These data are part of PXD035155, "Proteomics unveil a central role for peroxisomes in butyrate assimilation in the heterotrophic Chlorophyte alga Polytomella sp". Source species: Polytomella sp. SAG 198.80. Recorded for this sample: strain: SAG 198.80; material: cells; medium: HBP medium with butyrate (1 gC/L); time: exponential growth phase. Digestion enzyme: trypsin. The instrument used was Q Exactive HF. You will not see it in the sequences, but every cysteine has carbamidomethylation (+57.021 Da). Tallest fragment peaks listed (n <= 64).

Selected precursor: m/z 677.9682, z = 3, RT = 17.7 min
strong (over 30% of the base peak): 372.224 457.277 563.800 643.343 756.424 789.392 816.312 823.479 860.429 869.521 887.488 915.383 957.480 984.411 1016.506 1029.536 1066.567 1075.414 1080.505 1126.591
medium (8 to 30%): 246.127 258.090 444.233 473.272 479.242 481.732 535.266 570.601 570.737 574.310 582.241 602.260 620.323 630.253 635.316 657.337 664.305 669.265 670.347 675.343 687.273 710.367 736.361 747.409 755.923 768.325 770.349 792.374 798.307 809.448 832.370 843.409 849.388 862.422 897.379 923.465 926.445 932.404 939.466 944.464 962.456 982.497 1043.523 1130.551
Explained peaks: y9+ (957.48), b8+ (915.38), b7+ (816.31), y7+ (789.39), y4+ (372.22), b9+ (1075.41), y8+ (860.43), b6-H2O+ (669.27), y12-H2O++ (664.31), y6+ (675.34), y9-H2O+ (939.47), y14++ (770.35), a5+ (602.26), y5+ (473.27), b5+ (630.25), y9++ (479.24), b7-H2O+ (798.31), b8-H2O+ (897.38), y8-NH3+ (843.41), b6+ (687.27), y6-H2O+ (657.34)
Assignment: FTDEHGEVCPANW(ox)TPGAK
Estimated confidence: 0.90
PTMs: oxidation on W13
Formula: C88H126N24O30S
Error: +1.7 ppm
Share of listed intensity explained: 39%
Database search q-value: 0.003
Protein: Peroxiredoxin (PPAR00522_LOCUS22015, A0A7S0YR55)
Residues the ladder does not order: F1-E4, P15-K18